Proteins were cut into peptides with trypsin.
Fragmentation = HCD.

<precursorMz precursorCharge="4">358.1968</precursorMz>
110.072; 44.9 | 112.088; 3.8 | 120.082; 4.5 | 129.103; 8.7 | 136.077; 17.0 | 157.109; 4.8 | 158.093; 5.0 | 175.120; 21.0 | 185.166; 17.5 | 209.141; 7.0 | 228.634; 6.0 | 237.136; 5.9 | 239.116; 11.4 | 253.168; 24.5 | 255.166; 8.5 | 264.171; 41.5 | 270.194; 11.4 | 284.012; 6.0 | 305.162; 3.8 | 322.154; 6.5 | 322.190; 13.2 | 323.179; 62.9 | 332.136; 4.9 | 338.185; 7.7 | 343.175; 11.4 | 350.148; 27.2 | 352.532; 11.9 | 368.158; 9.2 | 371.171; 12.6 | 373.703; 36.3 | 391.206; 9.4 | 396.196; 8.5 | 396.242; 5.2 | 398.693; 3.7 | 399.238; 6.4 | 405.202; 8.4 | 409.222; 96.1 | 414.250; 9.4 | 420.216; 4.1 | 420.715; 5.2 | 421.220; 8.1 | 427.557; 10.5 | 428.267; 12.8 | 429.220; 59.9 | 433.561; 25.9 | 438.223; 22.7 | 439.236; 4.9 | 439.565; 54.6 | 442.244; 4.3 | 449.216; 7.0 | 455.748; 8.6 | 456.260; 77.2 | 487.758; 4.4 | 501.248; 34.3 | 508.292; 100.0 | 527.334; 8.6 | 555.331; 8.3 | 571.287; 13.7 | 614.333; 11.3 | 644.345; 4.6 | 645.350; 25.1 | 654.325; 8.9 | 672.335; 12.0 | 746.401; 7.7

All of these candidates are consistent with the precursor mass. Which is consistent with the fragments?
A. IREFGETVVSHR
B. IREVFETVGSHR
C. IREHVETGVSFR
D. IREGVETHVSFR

D

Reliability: 99%
Interpreted peaks: 508.292: y4; 409.222: y3; 456.260: b4; 323.179: y5(2+); 429.220: y7-H2O(2+); 439.565: y11(3+); 110.072: imm H; 373.703: y6(2+); 350.148: internal ETH-H2O; 645.350: y5; 253.168: b2-NH3; 438.223: y7(2+); 175.120: y1; 322.190: y2; 428.267: a4; 270.194: b2; 239.116: internal TH; 343.175: internal REG; 368.158: internal ETH; 527.334: a5; 555.331: b5; 746.401: y6; 338.185: internal THV; 209.141: internal HV-CO; 399.238: b3; 228.634: b4(2+); 237.136: internal HV; 158.093: y1-NH3; 439.236: b4-NH3; 157.109: y1-H2O; 120.082: imm F; 487.758: y8(2+); 442.244: internal REGV; 112.088: imm R-NH3; 305.162: y2-NH3